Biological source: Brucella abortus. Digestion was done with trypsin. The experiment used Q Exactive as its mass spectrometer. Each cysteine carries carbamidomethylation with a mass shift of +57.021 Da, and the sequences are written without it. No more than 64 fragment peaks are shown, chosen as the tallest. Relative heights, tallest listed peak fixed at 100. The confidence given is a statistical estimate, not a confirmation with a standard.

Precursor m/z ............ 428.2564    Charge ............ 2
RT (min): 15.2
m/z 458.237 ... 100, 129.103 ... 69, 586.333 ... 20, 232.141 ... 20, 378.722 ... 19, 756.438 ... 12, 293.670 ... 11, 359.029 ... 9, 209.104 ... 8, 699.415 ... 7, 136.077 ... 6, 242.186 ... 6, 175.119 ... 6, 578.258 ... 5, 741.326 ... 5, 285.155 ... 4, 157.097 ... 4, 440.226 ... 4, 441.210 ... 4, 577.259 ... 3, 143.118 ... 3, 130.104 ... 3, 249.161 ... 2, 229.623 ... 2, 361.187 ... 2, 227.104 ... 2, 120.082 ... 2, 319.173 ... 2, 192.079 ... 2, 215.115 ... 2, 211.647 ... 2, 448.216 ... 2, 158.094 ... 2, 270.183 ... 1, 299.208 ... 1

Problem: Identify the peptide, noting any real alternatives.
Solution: VGLKPEGR
Probability: 99%

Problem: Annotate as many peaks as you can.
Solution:
175.119 → y(1)
232.141 → y(2)
361.187 → y(3)
458.237 → y(4)
229.623 → y(4)++
586.333 → y(5)
293.670 → y(5)++
699.415 → y(6)
756.438 → y(7)
378.722 → y(7)++
157.097 → b(2)
270.183 → b(3)
158.094 → y(1)-NH3
215.115 → y(2)-NH3
440.226 → y(4)-H2O
441.210 → y(4)-NH3
285.155 → y(5)-NH3++
129.103 → a(2)
242.186 → a(3)
227.104 → int(PE)
299.208 → int(GLK)

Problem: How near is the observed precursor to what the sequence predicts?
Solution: theoretical_mz=428.2560; error=+1.0 ppm.

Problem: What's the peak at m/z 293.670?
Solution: m/z 293.670 is labelled y(5)++, which refers to the last 5 residues (KPEGR), charge 2+.

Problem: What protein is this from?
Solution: aminomethyltransferase (gcvT, Q578L1), residues 285 to 292.

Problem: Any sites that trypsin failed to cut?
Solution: None present.